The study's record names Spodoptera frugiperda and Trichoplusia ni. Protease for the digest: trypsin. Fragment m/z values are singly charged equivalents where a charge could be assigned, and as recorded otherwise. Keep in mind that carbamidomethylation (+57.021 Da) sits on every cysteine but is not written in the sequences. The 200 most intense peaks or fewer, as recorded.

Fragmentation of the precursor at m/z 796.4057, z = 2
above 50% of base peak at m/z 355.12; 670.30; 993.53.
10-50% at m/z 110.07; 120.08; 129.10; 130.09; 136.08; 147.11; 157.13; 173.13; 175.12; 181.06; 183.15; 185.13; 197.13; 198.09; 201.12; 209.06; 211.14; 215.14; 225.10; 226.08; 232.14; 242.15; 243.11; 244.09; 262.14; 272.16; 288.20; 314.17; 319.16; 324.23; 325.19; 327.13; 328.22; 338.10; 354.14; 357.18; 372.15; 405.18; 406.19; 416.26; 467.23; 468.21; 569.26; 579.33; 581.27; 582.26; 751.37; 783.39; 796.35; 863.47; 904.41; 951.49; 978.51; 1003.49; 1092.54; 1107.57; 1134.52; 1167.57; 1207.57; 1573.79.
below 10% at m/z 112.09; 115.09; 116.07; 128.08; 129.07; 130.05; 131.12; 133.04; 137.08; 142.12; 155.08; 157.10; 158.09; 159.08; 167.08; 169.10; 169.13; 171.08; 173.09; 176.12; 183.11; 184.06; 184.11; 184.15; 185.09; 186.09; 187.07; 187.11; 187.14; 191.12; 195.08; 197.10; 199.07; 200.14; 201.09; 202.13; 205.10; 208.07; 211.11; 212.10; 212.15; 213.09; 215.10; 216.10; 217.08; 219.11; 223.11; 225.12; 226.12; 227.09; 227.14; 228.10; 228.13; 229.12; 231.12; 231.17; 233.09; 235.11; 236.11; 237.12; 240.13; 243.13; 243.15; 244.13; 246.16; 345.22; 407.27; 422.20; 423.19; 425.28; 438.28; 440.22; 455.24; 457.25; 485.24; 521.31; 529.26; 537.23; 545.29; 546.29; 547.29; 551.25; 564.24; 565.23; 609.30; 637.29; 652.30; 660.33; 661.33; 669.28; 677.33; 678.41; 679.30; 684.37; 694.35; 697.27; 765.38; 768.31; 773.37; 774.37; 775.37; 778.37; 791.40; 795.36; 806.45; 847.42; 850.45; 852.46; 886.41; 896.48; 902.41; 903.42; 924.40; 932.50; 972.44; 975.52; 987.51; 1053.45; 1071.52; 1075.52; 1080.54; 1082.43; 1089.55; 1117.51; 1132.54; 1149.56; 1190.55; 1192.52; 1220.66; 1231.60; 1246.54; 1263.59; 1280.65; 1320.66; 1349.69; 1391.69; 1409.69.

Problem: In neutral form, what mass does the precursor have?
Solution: The m/z less the proton mass (1.00728), all multiplied by 2, is 1590.797 Da.

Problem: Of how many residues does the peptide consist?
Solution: 14 residues.

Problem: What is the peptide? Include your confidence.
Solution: QNELNPLLTYSGDK (90%)

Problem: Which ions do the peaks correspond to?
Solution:
993.53  y9
355.12  b3-NH3
670.30  y6
406.19  y4
136.08  imm Y
226.08  b2-NH3
569.26  y5
783.39  y7
372.15  b3
225.10  b2-H2O
243.11  b2
1107.57  y10
354.14  b3-H2O
328.22  internal LLT
147.11  y1
357.18  internal NEL
129.10  y1-H2O
319.16  y3
581.27  b5-H2O
582.26  b5-NH3
130.09  y1-NH3
324.23  internal PLL
325.19  internal LNP
468.21  b4-NH3
262.14  y2
467.23  b4-H2O
896.48  y8
1220.66  y11
975.52  y9-H2O
137.08  imm Y M+1
791.40  b7-H2O
425.28  internal PLLT
545.29  y10-H2O^2
1349.69  y12
485.24  b4
551.25  y5-H2O
227.09  b2-NH3 M+1
679.30  b6-NH3
765.38  y7-H2O

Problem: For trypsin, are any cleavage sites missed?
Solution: None.

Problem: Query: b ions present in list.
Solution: b2, b3 and b4.

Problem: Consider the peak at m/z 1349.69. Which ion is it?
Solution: The peak at m/z 1349.69 is assigned to y12, which represents the last 12 residues (ELNPLLTYSGDK), charge 1+.

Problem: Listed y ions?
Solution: y1, y2, y3, y4, y5, y6, y7, y8, y9, y10, y11 and y12.